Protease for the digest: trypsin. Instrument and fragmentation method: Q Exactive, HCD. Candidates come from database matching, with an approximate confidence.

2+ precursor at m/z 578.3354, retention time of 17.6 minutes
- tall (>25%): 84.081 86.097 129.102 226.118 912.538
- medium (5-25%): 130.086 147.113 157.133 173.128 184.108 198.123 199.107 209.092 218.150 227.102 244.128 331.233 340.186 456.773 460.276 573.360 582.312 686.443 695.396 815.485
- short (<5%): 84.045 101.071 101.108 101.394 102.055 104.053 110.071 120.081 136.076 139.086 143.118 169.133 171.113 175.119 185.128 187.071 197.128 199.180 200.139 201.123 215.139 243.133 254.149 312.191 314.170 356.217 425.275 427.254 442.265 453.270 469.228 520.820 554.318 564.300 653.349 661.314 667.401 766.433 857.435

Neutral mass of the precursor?
With 1.00728 as the proton mass, (m/z − 1.00728) × 2 = 1154.656 Da.

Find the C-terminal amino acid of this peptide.
Lysine [K].

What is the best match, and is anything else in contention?
DKPEIIELAK
Certainty: very strong

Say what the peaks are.
147.113  y1
218.150  y2
331.233  y3
460.276  y4
573.360  y5
686.443  y6
815.485  y7
912.538  y8
456.773  y8++
520.820  y9++
244.128  b2
129.102  y1-H2O
130.086  y1-NH3
200.139  y2-H2O
201.123  y2-NH3
442.265  y4-H2O
226.118  b2-H2O
227.102  b2-NH3
340.186  b6-NH3++
157.133  internal LA-CO
185.128  internal LA
215.139  internal EI-CO
243.133  internal EI
314.170  internal ELA
356.217  internal EII
427.254  internal IELA
453.270  internal PEII
582.312  internal PEIIE
695.396  internal PEIIEL
84.045  E-H2O immonium
84.081  K-NH3 immonium
86.097  L/I immonium
101.108  K immonium
102.055  E immonium

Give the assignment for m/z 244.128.
The ion observed at m/z 244.128 is b2. It represents the first 2 residues (DK), charge 1+.